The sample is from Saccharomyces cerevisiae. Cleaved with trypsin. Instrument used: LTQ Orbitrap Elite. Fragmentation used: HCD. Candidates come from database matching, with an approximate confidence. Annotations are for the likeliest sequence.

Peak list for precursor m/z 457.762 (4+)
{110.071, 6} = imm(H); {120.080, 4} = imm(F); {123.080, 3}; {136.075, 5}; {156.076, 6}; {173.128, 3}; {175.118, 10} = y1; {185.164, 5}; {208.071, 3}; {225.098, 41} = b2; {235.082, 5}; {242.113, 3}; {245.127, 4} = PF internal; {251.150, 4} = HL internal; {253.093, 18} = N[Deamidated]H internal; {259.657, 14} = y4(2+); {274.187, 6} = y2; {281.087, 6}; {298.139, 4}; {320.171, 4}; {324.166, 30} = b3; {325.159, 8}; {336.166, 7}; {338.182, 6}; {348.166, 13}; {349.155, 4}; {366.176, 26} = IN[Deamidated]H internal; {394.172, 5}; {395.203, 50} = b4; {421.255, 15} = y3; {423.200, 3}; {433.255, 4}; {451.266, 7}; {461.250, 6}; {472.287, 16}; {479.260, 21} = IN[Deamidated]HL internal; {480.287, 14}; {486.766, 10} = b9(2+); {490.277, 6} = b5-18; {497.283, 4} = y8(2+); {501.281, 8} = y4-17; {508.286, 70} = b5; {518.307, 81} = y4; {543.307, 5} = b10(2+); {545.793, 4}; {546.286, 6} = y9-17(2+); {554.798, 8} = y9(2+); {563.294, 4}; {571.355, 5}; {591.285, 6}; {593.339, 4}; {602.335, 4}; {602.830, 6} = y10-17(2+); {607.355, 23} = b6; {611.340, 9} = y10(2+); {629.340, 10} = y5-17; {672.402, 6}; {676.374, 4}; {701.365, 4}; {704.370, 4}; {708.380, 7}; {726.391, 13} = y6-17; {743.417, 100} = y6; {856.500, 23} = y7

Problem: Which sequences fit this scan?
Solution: SHVALVIN[Deamidated]HLPQPFVR
Probability correct: 99%

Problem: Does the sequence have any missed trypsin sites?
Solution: None.